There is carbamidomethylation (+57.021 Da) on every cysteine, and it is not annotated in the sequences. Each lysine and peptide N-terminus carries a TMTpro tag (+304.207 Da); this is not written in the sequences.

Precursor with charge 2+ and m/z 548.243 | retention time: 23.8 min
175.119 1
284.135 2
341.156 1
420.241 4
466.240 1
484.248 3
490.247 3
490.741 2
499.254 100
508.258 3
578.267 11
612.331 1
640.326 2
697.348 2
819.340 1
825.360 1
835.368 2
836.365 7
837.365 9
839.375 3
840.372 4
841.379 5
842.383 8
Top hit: DGYGGS(+79.97)R
Certainty: 0.98
Elemental formula: C36[13C]7H68N11[15N]2O18P
Intensity explained: 68%
Bond coverage: 4 of 6
Neutral mass: 1094.471 Da
Stretches of unproven order: G2-Y3, G5-S6
What each peak is: 175.119 is y1, 420.241 is b1, 499.254 is prec-H3PO4^2, 578.267 is y6-H3PO4, 612.331 is a3, 640.326 is b3, 697.348 is b4

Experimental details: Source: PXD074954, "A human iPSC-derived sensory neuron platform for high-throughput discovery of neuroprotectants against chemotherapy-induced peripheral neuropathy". Species of origin: Homo sapiens. Experimental condition: run type: fraction series; extract: Fe-NTA phosphopeptide enrichment; fraction: 7. Proteolytic enzyme: trypsin. Note that the data were acquired on Orbitrap Ascend with HCD fragmentation.